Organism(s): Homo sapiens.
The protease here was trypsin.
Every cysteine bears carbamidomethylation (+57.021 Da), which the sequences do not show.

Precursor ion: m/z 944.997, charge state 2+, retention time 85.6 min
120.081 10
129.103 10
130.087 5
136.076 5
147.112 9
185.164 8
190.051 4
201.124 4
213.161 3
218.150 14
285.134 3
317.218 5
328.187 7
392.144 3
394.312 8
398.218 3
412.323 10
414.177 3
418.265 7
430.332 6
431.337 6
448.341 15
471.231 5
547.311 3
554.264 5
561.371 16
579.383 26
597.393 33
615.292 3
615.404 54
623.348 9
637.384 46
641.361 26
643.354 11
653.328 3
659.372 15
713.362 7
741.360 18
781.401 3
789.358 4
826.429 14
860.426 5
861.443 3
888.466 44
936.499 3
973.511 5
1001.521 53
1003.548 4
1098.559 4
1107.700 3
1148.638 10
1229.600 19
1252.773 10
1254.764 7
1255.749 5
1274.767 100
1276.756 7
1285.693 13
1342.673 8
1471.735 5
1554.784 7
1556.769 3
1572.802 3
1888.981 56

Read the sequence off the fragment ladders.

Given a precursor m/z of 944.997 and a charge of 2+, the neutral mass equals 1887.979 Da.

y series, reading in from the C-terminus, initial value water plus a proton (19.018):
y1 147.112: +128.094 = K
y2 218.150: +71.038 = A
y3 317.218: +99.068 = V
y4 418.265: +101.047 = T
y5 547.311: +129.046 = tentatively E
y(n) 1148.638: +601.327 = a stretch of undetermined residues
y(n) 1285.693: +137.055 = H
From the final y ion to the whole peptide (MH+): 603.29 = a stretch of undetermined residues

Stepping through the b ions from the N-terminus, beginning from a proton (1.007):
b2 213.161: +212.154 = perhaps L/I + V (order unknown)
b3 328.187: +115.026 = D
b(n) 741.360: +413.173 = a stretch of undetermined residues
b(n) 1001.521: +260.161 = perhaps F + L/I (order unknown)
b(n) 1098.559: +97.038 = P
b(n) 1229.600: +131.041 = M
b(n) 1342.673: +113.073 = L/I
b(n) 1471.735: +129.062 = tentatively E
b(n) 1572.802: +101.067 = T
Subtract the last b ion from the whole peptide (MH+, less water): 298.17 = a stretch of undetermined residues

Across the two ladders, b 328.187 to the complement of y 1285.693: 276.11 = perhaps E + F (order unknown)

Combined: [212.154 Da]D[276.11 Da]H[260.161 Da]PML[129.062 Da]TVAK. These steps give only the mass of each gap. L is written for L/I.

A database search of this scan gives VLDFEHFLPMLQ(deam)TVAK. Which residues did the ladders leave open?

212.154 Da is VL, whose residues add up to 212.152.
276.11 Da is FE, whose residues add up to 276.111.
260.161 Da is FL, whose residues add up to 260.152.
129.062 Da is Q(deam), whose residues add up to 129.043.
Peptide mass: 1887.980 Da (calculated).

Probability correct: 0.99
Fragment ions:
precursor: 1888.981
b8: 1001.521
b10: 1229.600
b6: 741.360
y2: 218.150
y11: 1285.693
y11^2+: 643.354
imm(F): 120.081
y1-H2O: 129.103
y10: 1148.638
y1: 147.112
a2: 185.164
b11: 1342.673
b3: 328.187
a6: 713.362
b13-H2O: 1554.784
y4: 418.265
y1-NH3: 130.087
y3: 317.218
b12: 1471.735
a8: 973.511
b9: 1098.559
y2-NH3: 201.124
y5: 547.311
b2: 213.161
internal DFE: 392.144
internal FEH: 414.177
internal HFL: 398.218
y13^2+: 781.401
precursor-NH3^2+: 936.499
b13: 1572.802